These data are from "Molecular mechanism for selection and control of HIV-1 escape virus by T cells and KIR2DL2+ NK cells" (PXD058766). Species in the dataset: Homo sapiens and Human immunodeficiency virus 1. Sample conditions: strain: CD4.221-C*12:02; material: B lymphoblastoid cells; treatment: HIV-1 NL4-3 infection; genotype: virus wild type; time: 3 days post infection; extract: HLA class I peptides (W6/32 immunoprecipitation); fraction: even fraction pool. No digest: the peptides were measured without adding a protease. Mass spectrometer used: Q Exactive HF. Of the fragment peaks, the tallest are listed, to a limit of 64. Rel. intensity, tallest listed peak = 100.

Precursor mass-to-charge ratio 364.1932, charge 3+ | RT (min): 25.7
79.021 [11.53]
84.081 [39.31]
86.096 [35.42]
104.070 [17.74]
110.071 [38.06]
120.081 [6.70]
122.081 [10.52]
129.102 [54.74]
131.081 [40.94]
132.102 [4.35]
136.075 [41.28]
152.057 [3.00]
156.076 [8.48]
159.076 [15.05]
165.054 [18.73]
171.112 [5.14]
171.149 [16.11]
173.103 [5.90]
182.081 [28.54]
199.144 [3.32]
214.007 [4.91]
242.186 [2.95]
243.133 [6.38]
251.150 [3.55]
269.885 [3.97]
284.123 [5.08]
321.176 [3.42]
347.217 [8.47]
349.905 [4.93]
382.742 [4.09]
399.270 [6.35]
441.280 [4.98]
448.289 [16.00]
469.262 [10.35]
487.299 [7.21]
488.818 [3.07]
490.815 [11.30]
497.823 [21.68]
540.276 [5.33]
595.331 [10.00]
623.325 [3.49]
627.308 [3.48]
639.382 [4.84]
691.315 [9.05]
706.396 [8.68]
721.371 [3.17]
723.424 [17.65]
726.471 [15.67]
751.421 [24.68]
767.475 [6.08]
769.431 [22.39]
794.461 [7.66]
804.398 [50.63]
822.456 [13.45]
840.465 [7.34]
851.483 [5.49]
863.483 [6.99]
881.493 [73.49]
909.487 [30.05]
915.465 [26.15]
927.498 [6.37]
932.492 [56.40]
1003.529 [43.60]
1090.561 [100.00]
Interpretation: SAKLERSHY 99%
Mods: none
Monoisotopic mass: 1089.5567 Da
Precursor error: +1.0 ppm
Matched intensity: 57%
Backbone bonds with an ion: 5 of 8
Protein: Retrotransposon-derived protein PEG10 (PEG10, Q86TG7)
Position in protein: 134-142
Observed mass: 1089.558 Da
Marked peaks: [(1090.56, "precursor+"), (881.49, "a8+"), (932.49, "y7+"), (804.40, "y6+"), (1003.53, "y8+"), (136.08, "imm. Y"), (131.08, "a2+"), (84.08, "imm. K-NH3"), (110.07, "imm. H"), (86.10, "imm. L/I"), (909.49, "b8+"), (182.08, "y1+"), (915.47, "y7-NH3+"), (159.08, "b2+"), (691.32, "y5+")]